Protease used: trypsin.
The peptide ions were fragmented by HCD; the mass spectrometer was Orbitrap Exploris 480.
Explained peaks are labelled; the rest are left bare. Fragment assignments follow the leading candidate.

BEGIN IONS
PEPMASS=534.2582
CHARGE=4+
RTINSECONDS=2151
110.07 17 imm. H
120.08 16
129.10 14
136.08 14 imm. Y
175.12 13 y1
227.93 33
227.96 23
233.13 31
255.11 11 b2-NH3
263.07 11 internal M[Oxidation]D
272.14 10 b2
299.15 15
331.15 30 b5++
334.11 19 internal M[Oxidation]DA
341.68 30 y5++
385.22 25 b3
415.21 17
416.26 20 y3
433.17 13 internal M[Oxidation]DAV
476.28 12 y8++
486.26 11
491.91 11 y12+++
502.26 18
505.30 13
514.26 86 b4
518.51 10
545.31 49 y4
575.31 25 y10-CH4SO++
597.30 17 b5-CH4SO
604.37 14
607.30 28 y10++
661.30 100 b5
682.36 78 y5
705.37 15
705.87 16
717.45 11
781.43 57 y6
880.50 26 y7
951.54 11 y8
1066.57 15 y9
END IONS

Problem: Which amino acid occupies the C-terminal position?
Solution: Arginine, written R.

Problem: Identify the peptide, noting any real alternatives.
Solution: DRLEM[Oxidation]PYM[Oxidation]DAVVHEIQR
Match probability: 0.99
Next best: none close